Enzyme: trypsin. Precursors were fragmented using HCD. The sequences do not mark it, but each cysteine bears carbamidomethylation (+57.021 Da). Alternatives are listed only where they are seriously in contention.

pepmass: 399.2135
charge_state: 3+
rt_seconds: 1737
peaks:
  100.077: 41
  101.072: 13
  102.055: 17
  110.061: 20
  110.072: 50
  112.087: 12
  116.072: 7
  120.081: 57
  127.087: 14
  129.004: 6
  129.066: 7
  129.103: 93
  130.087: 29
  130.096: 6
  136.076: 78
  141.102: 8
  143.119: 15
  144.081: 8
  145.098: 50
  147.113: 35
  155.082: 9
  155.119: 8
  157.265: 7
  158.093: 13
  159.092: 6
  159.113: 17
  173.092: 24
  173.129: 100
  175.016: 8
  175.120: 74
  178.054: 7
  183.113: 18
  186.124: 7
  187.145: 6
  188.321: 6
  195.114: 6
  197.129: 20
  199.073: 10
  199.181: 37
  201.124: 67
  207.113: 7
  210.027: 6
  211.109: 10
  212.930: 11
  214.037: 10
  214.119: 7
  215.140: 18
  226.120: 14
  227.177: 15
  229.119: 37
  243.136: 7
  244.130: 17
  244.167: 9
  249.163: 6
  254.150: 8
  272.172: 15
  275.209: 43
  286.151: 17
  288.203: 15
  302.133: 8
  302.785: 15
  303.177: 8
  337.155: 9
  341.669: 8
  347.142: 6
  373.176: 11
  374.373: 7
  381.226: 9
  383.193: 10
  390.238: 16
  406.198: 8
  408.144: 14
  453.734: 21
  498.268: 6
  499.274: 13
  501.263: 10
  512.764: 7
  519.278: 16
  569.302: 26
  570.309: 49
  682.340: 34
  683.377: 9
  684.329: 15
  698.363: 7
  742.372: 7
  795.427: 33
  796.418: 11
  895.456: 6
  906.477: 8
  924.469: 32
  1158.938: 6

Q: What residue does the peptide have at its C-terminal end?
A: That is lysine (K).

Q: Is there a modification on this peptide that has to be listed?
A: Nope.

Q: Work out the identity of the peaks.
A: y1 +K (147.113) | y2 +K (275.209) | y3 +D (390.238) | y4 +E (519.278) | y5 +Y (682.340) | y5^2+ (341.669) | y6 +L (795.427) | y7 +E (924.469) | b2 +AT (173.092) | y1-18 (129.103) | y1-17 (130.087) | y4-18 (501.263) | y7-18^2+ (453.734) | b2-18 (155.082) | b3-18 (254.150) | b4-18 (383.193) | a2 (145.098) | a3 (244.167) | int. ELY (406.198) | int. YED (408.144) | imm(E) (102.055) | imm(Y) (136.076)

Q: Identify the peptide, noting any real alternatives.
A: ATVELYEDKK, confident, 99%

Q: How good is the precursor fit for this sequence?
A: We calculate m/z 399.2117, so the error is +4.6 ppm.

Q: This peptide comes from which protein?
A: Protein-serine/threonine kinase (Pdk3, A6IPZ9, Rattus norvegicus), residues 255 to 264.

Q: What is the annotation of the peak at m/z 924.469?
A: m/z: 924.469 | Ion: y7 | Description: the last 7 residues (ELYEDKK), charge 1+